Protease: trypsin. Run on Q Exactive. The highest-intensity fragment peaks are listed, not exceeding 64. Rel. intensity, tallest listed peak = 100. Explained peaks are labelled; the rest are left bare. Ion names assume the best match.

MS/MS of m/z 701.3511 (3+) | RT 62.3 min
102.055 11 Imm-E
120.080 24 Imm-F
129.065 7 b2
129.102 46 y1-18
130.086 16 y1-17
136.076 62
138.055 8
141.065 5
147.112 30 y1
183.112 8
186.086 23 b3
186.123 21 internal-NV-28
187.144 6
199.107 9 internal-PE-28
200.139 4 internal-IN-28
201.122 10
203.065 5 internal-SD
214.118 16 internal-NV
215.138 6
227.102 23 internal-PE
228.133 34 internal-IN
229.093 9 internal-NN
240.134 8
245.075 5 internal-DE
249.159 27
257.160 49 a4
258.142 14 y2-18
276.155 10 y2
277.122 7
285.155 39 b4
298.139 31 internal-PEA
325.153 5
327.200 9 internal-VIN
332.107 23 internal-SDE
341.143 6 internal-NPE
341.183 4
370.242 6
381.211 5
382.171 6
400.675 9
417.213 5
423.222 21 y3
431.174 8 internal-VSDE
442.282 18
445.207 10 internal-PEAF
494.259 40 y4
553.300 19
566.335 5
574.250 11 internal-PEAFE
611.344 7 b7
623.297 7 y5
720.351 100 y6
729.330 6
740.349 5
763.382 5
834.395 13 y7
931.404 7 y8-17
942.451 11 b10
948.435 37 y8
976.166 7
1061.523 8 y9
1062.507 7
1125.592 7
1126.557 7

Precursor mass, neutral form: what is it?
It is 2101.031 Da, since (m/z − 1.00728) × 3 gives that value.

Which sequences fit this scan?
* AGGVINVSDEVLNNPEAFEK (high)